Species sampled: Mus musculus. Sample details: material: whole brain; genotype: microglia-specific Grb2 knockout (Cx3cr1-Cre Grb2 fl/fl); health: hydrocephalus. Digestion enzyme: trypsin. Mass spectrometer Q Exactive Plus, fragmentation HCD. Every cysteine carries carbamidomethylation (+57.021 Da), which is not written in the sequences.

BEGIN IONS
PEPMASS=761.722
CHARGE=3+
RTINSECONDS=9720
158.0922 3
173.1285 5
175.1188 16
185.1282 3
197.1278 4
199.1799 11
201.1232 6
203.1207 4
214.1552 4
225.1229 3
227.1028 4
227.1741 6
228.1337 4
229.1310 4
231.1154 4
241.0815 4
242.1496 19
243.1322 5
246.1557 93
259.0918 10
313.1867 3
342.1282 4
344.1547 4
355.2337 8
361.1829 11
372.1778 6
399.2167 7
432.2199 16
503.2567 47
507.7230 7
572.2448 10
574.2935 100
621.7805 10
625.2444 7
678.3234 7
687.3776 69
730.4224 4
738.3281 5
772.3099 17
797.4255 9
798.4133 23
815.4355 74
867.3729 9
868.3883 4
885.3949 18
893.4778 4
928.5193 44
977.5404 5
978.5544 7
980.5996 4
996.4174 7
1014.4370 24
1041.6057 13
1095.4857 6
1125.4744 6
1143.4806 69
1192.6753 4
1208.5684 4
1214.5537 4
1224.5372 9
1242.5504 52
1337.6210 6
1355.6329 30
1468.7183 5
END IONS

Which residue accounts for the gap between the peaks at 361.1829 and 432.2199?
The two peaks differ by 71.0370; this matches alanine (A), residue mass 71.0371.

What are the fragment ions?
y6 (574.2935), y2 (246.1557), y8 (815.4355), y7 (687.3776), b10 (1143.4806), b11 (1242.5504), y5 (503.2567), y9 (928.5193), b12 (1355.6329), b9 (1014.4370), y8-NH3 (798.4133), int IQ (242.1496), b8 (885.3949), b7 (772.3099), y4 (432.2199), y1 (175.1188), y10 (1041.6057), y3 (361.1829), int LI-CO (199.1799), int EE (259.0918), y8-H2O (797.4255), b11-H2O (1224.5372), int LIQ (355.2337), int PEDGPE (625.2444), y8-H2O++ (399.2167), b10-H2O (1125.4744), b12-H2O (1337.6210), int ELE (372.1778), int LI (227.1741), int EL (243.1322), b13 (1468.7183), int PE (227.1028), a11 (1214.5537), int EE-H2O (241.0815), int PED (342.1282), y3-NH3 (344.1547), int IQ-CO (214.1552), y2-NH3 (229.1310), int EL-H2O (225.1229), int LA (185.1282), y1-NH3 (158.0922), int QLA (313.1867)

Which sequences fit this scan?
FPEDGPELEEVLIQLAAADAR
P(correct): 0.95
Other candidates: none in contention

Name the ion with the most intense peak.
The ion at m/z 574.2935 is y6, corresponding to the last 6 residues (AAADAR), charge 1+.

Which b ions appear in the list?
b7, b8, b9, b10, b11, b12 and b13.

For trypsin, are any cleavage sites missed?
No.